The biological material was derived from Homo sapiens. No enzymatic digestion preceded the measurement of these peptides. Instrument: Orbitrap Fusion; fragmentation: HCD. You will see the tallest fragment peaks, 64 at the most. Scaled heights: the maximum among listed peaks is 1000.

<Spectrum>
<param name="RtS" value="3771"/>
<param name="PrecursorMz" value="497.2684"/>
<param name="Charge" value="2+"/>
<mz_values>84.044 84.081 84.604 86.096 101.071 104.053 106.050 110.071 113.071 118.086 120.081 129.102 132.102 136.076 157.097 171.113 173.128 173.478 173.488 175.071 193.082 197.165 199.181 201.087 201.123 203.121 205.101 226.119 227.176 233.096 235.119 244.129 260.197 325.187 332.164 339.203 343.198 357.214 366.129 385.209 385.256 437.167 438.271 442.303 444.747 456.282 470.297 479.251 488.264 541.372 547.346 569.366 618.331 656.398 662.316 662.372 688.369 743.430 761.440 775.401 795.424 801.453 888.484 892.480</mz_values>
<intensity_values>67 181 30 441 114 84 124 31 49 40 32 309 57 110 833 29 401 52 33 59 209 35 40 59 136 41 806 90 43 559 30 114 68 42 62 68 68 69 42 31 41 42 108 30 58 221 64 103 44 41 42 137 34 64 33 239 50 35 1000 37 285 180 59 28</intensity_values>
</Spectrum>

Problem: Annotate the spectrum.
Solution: 761.440 = y7 | 205.101 = a2 | 233.096 = b2 | 86.096 = immonium L/I | 173.128 = internal-LS-CO | 662.372 = y6 | 456.282 = internal-VDKL | 193.082 = y2 | 84.081 = immonium K-NH3 | 801.453 = b7 | 201.123 = internal-LS | 106.050 = y1 | 244.129 = internal-DK | 104.053 = immonium M | 357.214 = internal-DKL | 343.198 = internal-VDK | 470.297 = internal-DKLL | 332.164 = b3 | 175.071 = y2-H2O | 888.484 = b8 | 444.747 = b8²⁺ | 688.369 = b6 | 488.264 = prec-H2O²⁺ | 227.176 = internal-LL | 547.346 = y5 | 199.181 = internal-LL-CO | 743.430 = y7-H2O | 442.303 = internal-KLLS | 892.480 = y8

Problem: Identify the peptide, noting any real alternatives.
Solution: TMVDKLLSS (99%)

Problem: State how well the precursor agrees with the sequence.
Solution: The deviation from the calculated m/z of 497.2679 is +1.0 ppm.